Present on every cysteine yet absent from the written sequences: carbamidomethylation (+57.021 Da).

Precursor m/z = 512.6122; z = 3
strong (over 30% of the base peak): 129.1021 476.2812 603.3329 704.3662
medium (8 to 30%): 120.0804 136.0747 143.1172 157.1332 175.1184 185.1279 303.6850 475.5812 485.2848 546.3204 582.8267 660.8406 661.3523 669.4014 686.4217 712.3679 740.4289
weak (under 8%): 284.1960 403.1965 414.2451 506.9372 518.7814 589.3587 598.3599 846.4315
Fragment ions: imm F (120.0804) | y1 (175.1184) | y4 (476.2812) | precursor-NH3³⁺ (506.9372) | y5 (589.3587) | y10²⁺ (603.3329) | y11²⁺ (660.8406) | y6-NH3 (669.4014) | y6 (686.4217) | y12²⁺ (704.3662)
Putative peptide: KSDDRTFPITVTR
Confidence: 99%
Mods: none | Elemental formula: C66H110N20O22 | Monoisotopic mass: 1534.8104 Da | Precursor error: +2.9 ppm | Explained intensity: 54% | Bond coverage: 7 of 12 | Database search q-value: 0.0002 | Precursor neutral mass: 1534.815 Da

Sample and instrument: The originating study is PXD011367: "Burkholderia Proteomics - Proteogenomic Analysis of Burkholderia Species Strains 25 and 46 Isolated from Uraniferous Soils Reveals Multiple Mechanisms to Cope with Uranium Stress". The sample was prepared from Burkholderia sp. H5.7(2011). Experimental condition: strain: SRS-46; genome: SAMN08567954; material: cells; treatment: untreated (no uranium); dose: 0 µM uranium; time: 1 day; medium: 4 M medium with 0.04% yeast extract. The digest was prepared with trypsin. The experiment used Q Exactive as its mass spectrometer.